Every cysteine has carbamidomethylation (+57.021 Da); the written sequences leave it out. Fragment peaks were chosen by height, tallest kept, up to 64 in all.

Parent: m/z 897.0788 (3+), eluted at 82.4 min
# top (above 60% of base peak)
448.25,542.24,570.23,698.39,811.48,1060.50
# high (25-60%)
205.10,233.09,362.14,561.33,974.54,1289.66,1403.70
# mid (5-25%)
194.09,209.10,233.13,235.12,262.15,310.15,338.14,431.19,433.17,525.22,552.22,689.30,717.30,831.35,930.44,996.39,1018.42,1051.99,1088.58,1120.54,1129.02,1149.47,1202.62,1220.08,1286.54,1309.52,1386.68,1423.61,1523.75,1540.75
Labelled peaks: 262.15 = y2, 448.25 = y4, 561.33 = y5, 698.39 = y6, 811.48 = y7, 974.54 = y8, 1088.58 = y9, 1202.62 = y10, 1289.66 = y11, 1403.70 = y12, 1540.75 = y13, 930.44 = y16++, 1060.50 = y18++, 1129.02 = y19++, 233.09 = b2, 362.14 = b3, 433.17 = b4, 570.23 = b5, 1018.42 = b9, 1149.47 = b10, 1286.54 = b11, 1386.68 = y12-NH3, 1523.75 = y13-NH3, 1051.99 = y18-NH3++, 1220.08 = y21-H2O++, 552.22 = b5-H2O, 205.10 = a2, 542.24 = a5, 209.10 = int AH, 235.12 = int HP, 338.14 = int EAH, 717.30 = int PYSTMH
Top candidate: TMEAHPYSTMHNSNNYLHLSVSR, very high
Chemical formula: C114H173N35O37S2
Precursor error: -1.0 ppm
Explained intensity: 92%
Bond coverage: 17 of 22
Residues whose order the peaks leave open: T1-M2, P6-Y7, S8-T9, S20-V21, S22-R23

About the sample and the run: Protease for the digest: trypsin. Mass spectrometer: Q Exactive Plus.